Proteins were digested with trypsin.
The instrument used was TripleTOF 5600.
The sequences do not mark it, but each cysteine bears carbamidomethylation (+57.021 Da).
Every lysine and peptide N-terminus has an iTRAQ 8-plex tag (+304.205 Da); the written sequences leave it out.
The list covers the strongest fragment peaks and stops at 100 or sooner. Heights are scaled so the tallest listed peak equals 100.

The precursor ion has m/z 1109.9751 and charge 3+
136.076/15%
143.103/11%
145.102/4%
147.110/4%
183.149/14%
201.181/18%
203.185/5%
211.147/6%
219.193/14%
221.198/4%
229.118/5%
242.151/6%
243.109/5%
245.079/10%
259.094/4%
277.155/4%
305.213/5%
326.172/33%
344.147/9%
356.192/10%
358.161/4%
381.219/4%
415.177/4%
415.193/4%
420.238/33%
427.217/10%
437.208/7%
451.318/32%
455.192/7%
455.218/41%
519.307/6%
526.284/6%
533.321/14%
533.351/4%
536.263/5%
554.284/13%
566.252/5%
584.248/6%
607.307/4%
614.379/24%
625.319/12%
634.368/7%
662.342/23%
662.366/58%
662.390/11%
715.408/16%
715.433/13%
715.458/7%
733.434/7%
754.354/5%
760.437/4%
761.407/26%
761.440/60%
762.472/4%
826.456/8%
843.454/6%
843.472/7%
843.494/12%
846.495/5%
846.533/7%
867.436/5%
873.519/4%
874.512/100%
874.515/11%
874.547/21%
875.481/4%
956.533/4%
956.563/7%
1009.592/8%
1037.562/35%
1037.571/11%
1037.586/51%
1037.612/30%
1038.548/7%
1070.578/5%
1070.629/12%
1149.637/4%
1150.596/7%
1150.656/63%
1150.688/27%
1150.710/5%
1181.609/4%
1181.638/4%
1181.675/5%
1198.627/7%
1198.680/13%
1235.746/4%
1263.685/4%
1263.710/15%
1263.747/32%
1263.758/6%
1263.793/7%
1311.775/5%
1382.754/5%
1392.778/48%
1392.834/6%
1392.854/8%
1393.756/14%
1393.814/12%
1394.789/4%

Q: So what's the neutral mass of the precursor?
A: Computed: 3326.903 Da. Method: (m/z − 1.00728) × 3.

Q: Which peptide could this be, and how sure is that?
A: DIEVLYLIEPIDEVAIQNLQTYK
Probability: 99%
Runners-up: nothing close

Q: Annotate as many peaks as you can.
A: 1150.656 b7 | 761.440 b4 | 662.366 b3 | 1037.586 b6 | 1392.778 b9 | 420.238 b1 | 326.172 internal PID | 451.318 y1 | 1263.747 b8 | 614.379 y2 | 136.076 immonium Y | 533.321 b2 | 715.433 y3 | 1198.680 y7 | 554.284 internal PIDEV | 1070.629 y6 | 843.494 y4 | 625.319 internal PIDEVA | 874.515 b5 | 356.192 internal IQN | 344.147 internal DEV | 1009.592 a6 | 826.456 y4-17 | 634.368 a3 | 956.563 y5 | 733.434 a4 | 305.213 tag ion | 1311.775 y8 | 1181.638 y7-17 | 358.161 internal IDE

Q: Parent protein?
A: Histidine kinase/HSP90-like ATPase domain-containing protein (Ahy_B05g076766, A0A444Z3X1), residues 571 to 593; the same sequence is also encoded elsewhere (other genes: 1).

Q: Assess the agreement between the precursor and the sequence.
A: Calculated m/z: 1109.9564; error: +16.8 ppm.

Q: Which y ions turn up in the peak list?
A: y1, y2, y3, y4, y5, y6, y7 and y8.

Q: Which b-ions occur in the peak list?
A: b1, b2, b3, b4, b5, b6, b7, b8 and b9.